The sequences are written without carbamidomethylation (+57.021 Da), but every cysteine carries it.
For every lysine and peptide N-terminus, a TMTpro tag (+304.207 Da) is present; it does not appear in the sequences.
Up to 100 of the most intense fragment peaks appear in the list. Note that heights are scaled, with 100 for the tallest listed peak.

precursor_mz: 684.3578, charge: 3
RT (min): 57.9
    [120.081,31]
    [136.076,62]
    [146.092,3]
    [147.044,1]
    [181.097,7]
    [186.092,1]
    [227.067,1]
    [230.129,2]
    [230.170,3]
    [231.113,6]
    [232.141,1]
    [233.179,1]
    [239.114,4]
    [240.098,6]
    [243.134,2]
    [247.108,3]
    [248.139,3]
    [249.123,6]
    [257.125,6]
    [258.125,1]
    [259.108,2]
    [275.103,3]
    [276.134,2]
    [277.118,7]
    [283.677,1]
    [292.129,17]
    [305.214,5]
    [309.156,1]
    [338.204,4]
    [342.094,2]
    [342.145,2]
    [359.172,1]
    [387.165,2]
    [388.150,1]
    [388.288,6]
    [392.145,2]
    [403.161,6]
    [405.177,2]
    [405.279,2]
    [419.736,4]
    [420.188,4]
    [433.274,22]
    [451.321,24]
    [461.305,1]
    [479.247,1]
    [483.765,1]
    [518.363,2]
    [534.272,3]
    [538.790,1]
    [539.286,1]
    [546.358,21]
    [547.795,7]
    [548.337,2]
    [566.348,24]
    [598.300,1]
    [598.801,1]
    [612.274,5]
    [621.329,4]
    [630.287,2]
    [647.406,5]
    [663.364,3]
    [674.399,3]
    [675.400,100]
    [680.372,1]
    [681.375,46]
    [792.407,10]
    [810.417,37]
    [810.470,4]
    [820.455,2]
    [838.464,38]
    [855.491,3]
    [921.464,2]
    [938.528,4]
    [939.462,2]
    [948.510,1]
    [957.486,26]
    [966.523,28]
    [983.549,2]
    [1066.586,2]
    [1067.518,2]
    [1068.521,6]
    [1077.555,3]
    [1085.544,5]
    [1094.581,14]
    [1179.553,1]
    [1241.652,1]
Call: QLEYQQFEDDK (prob. 0.99)
PTMs: only the fixed ones
Elemental formula: C79[13C]14H141N17[15N]4O30
Intensity explained: 84%
Bonds covered: 10 of 10
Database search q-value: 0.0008
Neutral mass: 2050.052 Da
Stretches of unproven order: none
Peak identities:
mz,ion
451.321,y1
566.348,y2
283.677,y2++
681.375,y3
810.417,y4
957.486,y5
479.247,y5++
1085.544,y6
433.274,b1
546.358,b2
675.400,b3
838.464,b4
966.523,b5
1094.581,b6
1241.652,b7
548.337,y2-H2O
663.364,y3-H2O
792.407,y4-H2O
1068.521,y6-NH3
534.272,y6-H2O++
598.300,y7-H2O++
820.455,b4-H2O
948.510,b5-H2O
1077.555,b6-NH3
405.279,a1
518.363,a2
647.406,a3
810.470,a4
938.528,a5
1066.586,a6
243.134,int LE
248.139,int QF-CO
249.123,int FE-CO
257.125,int QQ
259.108,int FE-H2O
276.134,int QF
277.118,int FE
292.129,int YQ
387.165,int QFE-H2O
392.145,int FED
405.177,int QFE
420.188,int YQQ
120.081,immonium F
136.076,immonium Y
305.214,cleaved tag
598.801,y7-H2O++ 13C

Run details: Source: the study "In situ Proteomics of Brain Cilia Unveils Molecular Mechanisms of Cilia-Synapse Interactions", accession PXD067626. The sample was sourced from Mus musculus. Sample details: extract: streptavidin-enriched biotinylated proteins; fraction: fraction 3. Digestion was done with trypsin. Which fragmentation method? HCD.